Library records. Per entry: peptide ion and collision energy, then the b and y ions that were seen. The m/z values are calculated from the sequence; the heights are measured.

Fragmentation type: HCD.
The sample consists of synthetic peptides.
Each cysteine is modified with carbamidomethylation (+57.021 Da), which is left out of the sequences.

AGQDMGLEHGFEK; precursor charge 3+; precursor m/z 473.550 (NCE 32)
picco 129.07 int. 0.87 = b2
picco 147.11 int. 0.56 = y1
picco 257.12 int. 0.13 = b3
picco 276.16 int. 0.13 = y2
picco 309.16 int. 0.17 = y5 2+
picco 372.15 int. 0.07 = b4
picco 373.68 int. 0.10 = y6 2+
picco 423.22 int. 0.09 = y3
picco 430.22 int. 0.16 = y7 2+
picco 458.73 int. 0.93 = y8 2+
picco 480.25 int. 0.65 = y4
picco 524.25 int. 0.68 = y9 2+
picco 581.76 int. 0.55 = y10 2+
picco 617.30 int. 0.72 = y5
picco 645.79 int. 0.05 = y11 2+
picco 674.30 int. 0.27 = y12 2+
picco 746.35 int. 0.59 = y6
picco 859.43 int. 0.20 = y7
picco 916.45 int. 1.00 = y8
picco 1047.49 int. 0.24 = y9
picco 1162.52 int. 0.29 = y10

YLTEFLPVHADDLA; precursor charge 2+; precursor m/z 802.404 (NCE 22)
picco 203.14 int. 0.08 = y2
picco 277.15 int. 0.31 = b2
picco 378.20 int. 0.13 = b3
picco 507.24 int. 0.10 = b4
picco 641.29 int. 0.08 = y6
picco 654.31 int. 0.21 = b5
picco 664.33 int. 0.21 = y12 2+
picco 701.34 int. 0.28 = b12 2+
picco 757.88 int. 0.21 = b13 2+
picco 767.40 int. 0.26 = b6
picco 837.41 int. 1.00 = y8
picco 950.49 int. 0.41 = y9
picco 1097.56 int. 0.36 = y10
picco 1226.61 int. 0.23 = y11
picco 1327.65 int. 0.38 = y12
picco 1401.67 int. 0.08 = b12

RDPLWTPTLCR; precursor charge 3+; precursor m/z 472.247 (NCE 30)
picco 175.12 int. 0.08 = y1
picco 272.14 int. 0.13 = b2
picco 323.67 int. 0.35 = y5 2+
picco 334.68 int. 0.01 = b5 2+
picco 335.15 int. 0.04 = y2
picco 369.19 int. 0.07 = b3
picco 374.19 int. 0.02 = y6 2+
picco 448.23 int. 0.13 = y3
picco 482.27 int. 0.49 = b4
picco 549.28 int. 0.27 = y4
picco 646.33 int. 1.00 = y5
picco 668.35 int. 0.38 = b5
picco 747.38 int. 0.11 = y6
picco 769.40 int. 0.12 = b6
picco 933.46 int. 0.02 = y7

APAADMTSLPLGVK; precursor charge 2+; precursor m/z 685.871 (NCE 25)
picco 147.11 int. 0.12 = y1
picco 169.10 int. 0.27 = b2
picco 240.13 int. 0.31 = b3
picco 303.20 int. 0.08 = y3
picco 311.17 int. 0.20 = b4
picco 426.20 int. 0.19 = b5
picco 473.28 int. 0.02 = y9 2+
picco 513.34 int. 0.35 = y5
picco 557.24 int. 0.12 = b6
picco 626.42 int. 0.08 = y6
picco 650.35 int. 1.00 = y13 2+
picco 713.46 int. 0.26 = y7
picco 814.50 int. 0.41 = y8
picco 858.40 int. 0.10 = b9
picco 945.54 int. 0.28 = y9
picco 1060.57 int. 0.50 = y10
picco 1125.56 int. 0.02 = b12
picco 1131.61 int. 0.39 = y11
picco 1202.64 int. 0.41 = y12
picco 1224.63 int. 0.02 = b13
picco 1299.70 int. 0.03 = y13

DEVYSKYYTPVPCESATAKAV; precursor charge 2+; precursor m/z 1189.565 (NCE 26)
picco 245.08 int. 0.16 = b2
picco 317.22 int. 0.19 = y3
picco 344.15 int. 0.38 = b3
picco 388.26 int. 0.07 = y4
picco 489.30 int. 0.09 = y5
picco 507.21 int. 0.18 = b4
picco 560.34 int. 0.04 = y6
picco 594.24 int. 0.17 = b5
picco 647.37 int. 0.10 = y7
picco 722.34 int. 0.10 = b6
picco 776.41 int. 0.03 = y8
picco 885.40 int. 0.38 = b7
picco 892.95 int. 0.14 = y16 2+
picco 936.46 int. 0.18 = y17 2+
picco 1018.00 int. 0.18 = y18 2+
picco 1031.46 int. 0.05 = b18 2+
picco 1033.50 int. 1.00 = y10
picco 1048.46 int. 0.37 = b8
picco 1067.53 int. 0.11 = y19 2+
picco 1095.51 int. 0.05 = b19 2+
picco 1131.03 int. 0.47 = b20 2+
picco 1132.05 int. 0.17 = y20 2+
picco 1149.51 int. 0.37 = b9
picco 1229.62 int. 0.59 = y12
picco 1330.67 int. 0.25 = y13
picco 1345.63 int. 0.31 = b11
picco 1493.73 int. 0.09 = y14

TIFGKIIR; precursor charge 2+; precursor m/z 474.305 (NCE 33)
picco 175.12 int. 0.07 = y1
picco 215.14 int. 0.16 = b2
picco 265.19 int. 0.02 = y4 2+
picco 288.20 int. 0.03 = y2
picco 293.71 int. 0.04 = y5 2+
picco 367.24 int. 0.35 = y6 2+
picco 401.29 int. 0.08 = y3
picco 423.78 int. 0.04 = y7 2+
picco 529.38 int. 0.06 = y4
picco 586.40 int. 0.36 = y5
picco 733.47 int. 1.00 = y6
picco 846.56 int. 0.02 = y7

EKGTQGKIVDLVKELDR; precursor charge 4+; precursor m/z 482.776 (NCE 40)
picco 175.12 int. 0.61 = y1
picco 258.14 int. 0.03 = b2
picco 290.15 int. 0.13 = y2
picco 315.17 int. 0.03 = b3
picco 330.69 int. 0.20 = y5 2+
picco 380.22 int. 0.04 = y6 2+
picco 403.23 int. 0.45 = y3
picco 436.76 int. 0.09 = y7 2+
picco 462.28 int. 0.03 = y12 3+
picco 494.28 int. 0.13 = y8 2+
picco 528.79 int. 0.03 = b10 2+
picco 532.27 int. 1.00 = y4
picco 543.81 int. 0.12 = y9 2+
picco 557.65 int. 0.03 = y15 3+
picco 585.33 int. 0.08 = b11 2+
picco 600.35 int. 0.11 = y10 2+
picco 660.37 int. 0.95 = y5
picco 664.40 int. 0.02 = y11 2+
picco 692.91 int. 0.06 = y12 2+
picco 729.39 int. 0.02 = b7
picco 759.44 int. 0.23 = y6
picco 872.52 int. 0.09 = y7
picco 941.54 int. 0.01 = b9
picco 987.55 int. 0.15 = y8
picco 1086.62 int. 0.08 = y9
picco 1199.70 int. 0.02 = y10

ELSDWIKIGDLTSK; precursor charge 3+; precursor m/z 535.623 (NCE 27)
picco 147.11 int. 0.02 = y1
picco 234.14 int. 0.04 = y2
picco 243.13 int. 0.03 = b2
picco 335.19 int. 0.05 = y3
picco 367.21 int. 0.03 = y7 2+
picco 431.26 int. 0.22 = y8 2+
picco 448.28 int. 0.08 = y4
picco 487.80 int. 0.19 = y9 2+
picco 563.30 int. 0.06 = y5
picco 580.84 int. 0.39 = y10 2+
picco 620.33 int. 0.34 = y6
picco 638.35 int. 0.35 = y11 2+
picco 681.87 int. 1.00 = y12 2+
picco 733.41 int. 0.22 = y7
picco 738.41 int. 0.04 = y13 2+
picco 861.50 int. 0.09 = y8
picco 974.59 int. 0.03 = y9